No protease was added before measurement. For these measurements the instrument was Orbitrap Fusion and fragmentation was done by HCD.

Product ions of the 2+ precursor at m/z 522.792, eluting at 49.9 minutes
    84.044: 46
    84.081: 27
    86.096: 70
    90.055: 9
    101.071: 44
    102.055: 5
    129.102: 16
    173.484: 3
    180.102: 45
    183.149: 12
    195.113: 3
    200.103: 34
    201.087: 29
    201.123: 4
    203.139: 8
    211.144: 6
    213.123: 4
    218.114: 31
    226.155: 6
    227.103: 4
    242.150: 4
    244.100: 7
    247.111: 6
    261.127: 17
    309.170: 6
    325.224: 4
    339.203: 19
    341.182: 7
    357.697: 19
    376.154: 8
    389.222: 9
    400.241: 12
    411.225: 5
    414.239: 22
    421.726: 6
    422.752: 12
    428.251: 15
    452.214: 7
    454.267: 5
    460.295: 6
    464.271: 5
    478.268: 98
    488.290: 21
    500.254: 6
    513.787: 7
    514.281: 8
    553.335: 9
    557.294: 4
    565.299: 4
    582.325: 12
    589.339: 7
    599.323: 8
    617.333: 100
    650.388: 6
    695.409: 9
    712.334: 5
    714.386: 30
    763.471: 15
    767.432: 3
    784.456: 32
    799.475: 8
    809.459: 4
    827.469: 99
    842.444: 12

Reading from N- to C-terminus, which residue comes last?
Alanine (A)

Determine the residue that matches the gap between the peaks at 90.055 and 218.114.
The residue matching the gap of 128.059 is glutamine (Q), residue mass 128.059.

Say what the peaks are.
b5 (617.333); b7 (827.469); b8++ (478.268); immonium L/I (86.096); immonium E-H2O (84.044); immonium Q (101.071); y2-H2O (200.103); y2 (218.114); b6 (714.386); y2-NH3 (201.087); immonium K-NH3 (84.081); b7++ (414.239); b4 (488.290); b6++ (357.697); int(PLQ) (339.203); int(LM[Oxidation]) (261.127); y4 (428.251); b7-CH4SO (763.471); int(PL-CO) (183.149); b5-CH4SO (553.335); b3 (389.222); y1 (90.055); int(M[Oxidation]VE) (376.154); prec-NH3++ (514.281); a7 (799.475); b5-H2O (599.323); a5 (589.339); prec-H2O++ (513.787); b6-CH4SO (650.388); int(PL) (211.144); a4 (460.295); int(M[Oxidation]V) (247.111); b5++ (309.170); immonium E (102.055); y4-NH3 (411.225); b3-CH4SO (325.224); b7-H2O (809.459); int(EP) (227.103); int(LQ) (242.150); y5 (557.294)

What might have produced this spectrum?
{"KLM[Oxidation]VEPLQA": "99%"}